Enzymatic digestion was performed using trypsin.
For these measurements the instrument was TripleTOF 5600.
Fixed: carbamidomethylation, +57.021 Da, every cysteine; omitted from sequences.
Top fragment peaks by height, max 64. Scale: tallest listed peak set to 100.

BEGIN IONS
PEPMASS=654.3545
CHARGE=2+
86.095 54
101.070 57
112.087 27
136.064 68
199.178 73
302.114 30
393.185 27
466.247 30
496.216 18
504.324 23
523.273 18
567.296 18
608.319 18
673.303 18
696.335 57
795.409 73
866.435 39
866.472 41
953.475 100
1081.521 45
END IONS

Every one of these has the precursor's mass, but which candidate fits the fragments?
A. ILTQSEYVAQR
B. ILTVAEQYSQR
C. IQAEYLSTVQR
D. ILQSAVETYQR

ILQSAVETYQR (D).

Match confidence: confident, 99%
Explained peaks:
- 466.247: y3+
- 567.296: y4+
- 696.335: y5+
- 795.409: y6+
- 866.435: y7+
- 953.475: y8+
- 1081.521: y9+
- 199.178: a2+
- 86.095: immonium L/I
- 101.070: immonium Q
- 112.087: immonium R-NH3